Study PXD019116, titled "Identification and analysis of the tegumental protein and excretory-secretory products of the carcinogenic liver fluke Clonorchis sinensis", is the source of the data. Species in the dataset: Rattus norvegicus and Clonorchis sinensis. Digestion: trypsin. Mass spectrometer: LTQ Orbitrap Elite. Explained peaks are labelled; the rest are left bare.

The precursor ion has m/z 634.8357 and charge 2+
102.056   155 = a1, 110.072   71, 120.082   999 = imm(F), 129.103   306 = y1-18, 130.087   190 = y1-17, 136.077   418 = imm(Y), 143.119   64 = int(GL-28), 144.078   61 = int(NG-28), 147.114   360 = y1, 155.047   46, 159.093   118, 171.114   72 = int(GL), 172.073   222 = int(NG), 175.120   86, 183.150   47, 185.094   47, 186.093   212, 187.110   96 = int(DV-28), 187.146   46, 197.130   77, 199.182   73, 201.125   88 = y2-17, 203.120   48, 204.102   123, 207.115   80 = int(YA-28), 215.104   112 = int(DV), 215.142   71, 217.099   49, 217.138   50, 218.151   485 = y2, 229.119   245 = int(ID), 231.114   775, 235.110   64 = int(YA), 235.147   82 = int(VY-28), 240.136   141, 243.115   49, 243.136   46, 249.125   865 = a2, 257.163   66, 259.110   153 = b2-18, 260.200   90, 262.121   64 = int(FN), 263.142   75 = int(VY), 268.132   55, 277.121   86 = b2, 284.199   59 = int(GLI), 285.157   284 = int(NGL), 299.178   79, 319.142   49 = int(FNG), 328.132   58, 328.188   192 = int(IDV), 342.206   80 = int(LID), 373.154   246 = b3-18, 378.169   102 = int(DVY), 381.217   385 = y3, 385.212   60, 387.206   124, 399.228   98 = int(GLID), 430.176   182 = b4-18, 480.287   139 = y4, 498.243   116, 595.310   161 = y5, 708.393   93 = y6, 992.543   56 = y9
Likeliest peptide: EFNGLIDVYAK
Conf.: 0.99
Modifications: none
Matched intensity: 73%
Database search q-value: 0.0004
Source protein: ADP/ATP translocase (CSKR_114088, A0A419PXQ8)
Species: Clonorchis sinensis
Neutral mass: 1267.657 Da